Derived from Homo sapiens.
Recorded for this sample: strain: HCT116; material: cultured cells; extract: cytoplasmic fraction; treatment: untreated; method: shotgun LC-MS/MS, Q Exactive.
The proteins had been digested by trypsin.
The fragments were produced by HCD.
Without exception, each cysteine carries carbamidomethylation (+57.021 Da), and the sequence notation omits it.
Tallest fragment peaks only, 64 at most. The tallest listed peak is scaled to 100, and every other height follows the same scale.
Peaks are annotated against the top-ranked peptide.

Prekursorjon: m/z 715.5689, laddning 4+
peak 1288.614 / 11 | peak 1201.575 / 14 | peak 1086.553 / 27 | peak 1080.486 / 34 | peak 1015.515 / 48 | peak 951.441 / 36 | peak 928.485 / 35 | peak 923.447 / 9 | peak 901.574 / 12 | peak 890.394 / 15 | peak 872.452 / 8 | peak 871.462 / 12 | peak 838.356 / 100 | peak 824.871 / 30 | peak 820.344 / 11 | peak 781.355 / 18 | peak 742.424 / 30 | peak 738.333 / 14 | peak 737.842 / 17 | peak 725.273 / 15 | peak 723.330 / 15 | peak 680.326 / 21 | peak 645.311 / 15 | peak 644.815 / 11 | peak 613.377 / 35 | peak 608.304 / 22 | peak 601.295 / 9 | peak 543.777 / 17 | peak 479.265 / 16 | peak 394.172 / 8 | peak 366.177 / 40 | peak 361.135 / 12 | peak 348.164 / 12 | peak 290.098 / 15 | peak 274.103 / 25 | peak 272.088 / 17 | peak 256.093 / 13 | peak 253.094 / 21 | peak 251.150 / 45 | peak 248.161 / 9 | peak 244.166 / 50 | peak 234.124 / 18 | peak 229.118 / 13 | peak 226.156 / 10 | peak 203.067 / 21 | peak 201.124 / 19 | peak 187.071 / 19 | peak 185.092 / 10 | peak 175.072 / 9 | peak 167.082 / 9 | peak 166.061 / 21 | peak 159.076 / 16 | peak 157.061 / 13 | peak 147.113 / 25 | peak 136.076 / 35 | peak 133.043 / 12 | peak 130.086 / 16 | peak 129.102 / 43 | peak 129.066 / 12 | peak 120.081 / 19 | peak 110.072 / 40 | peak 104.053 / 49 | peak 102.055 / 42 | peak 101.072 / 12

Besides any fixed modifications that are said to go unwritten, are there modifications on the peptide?
No modification to report.

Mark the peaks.
| m/z | ion |
|---|---|
| 147.113 | y1 |
| 244.166 | y2 |
| 613.377 | y6 |
| 742.424 | y7 |
| 871.462 | y8 |
| 928.485 | y9 |
| 1015.515 | y10 |
| 1086.553 | y11 |
| 543.777 | y11(2+) |
| 1201.575 | y12 |
| 601.295 | y12(2+) |
| 1288.614 | y13 |
| 644.815 | y13(2+) |
| 680.326 | y14(2+) |
| 737.842 | y15(2+) |
| 781.355 | y16(2+) |
| 824.871 | y17(2+) |
| 890.394 | y18(2+) |
| 251.150 | b2 |
| 366.177 | b3 |
| 479.265 | b4 |
| 608.304 | b5 |
| 723.330 | b6 |
| 838.356 | b7 |
| 951.441 | b8 |
| 1080.486 | b9 |
| 129.102 | y1-18 |
| 130.086 | y1-17 |
| 226.156 | y2-18 |
| 348.164 | b3-18 |
| 820.344 | b7-18 |
| 923.447 | a8 |
| 157.061 | internal SS-18 |
| 159.076 | internal AS |
| 175.072 | internal SS |
| 187.071 | internal DA |
| 201.124 | internal DL-28 |
| 203.067 | internal SD |
| 229.118 | internal DL |
| 253.094 | internal HD |
| 256.093 | internal SDA-18 |
| 272.088 | internal SSD-18 |
| 274.103 | internal SDA |
| 290.098 | internal SSD |
| 361.135 | internal SSDA |
| 102.055 | imm(E) |
| 104.053 | imm(M) |
| 110.072 | imm(H) |
| 645.311 | y13(2+) 13C |

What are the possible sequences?
IHDLEDDLEMSSDASDASGEEGGRVPK - 99%

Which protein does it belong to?
General transcription factor IIF subunit 1 (GTF2F1, P35269), residues 207 to 233.

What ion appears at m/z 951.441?
Identity of m/z 951.441: b8 - the first 8 residues (IHDLEDDL), charge 1+.

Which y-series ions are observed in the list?
y1, y2, y6, y7, y8, y9, y10, y11, y12, y13, y14, y15, y16, y17 and y18.

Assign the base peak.
The annotation at m/z 838.356 is b7, which stands for the first 7 residues (IHDLEDD), charge 1+.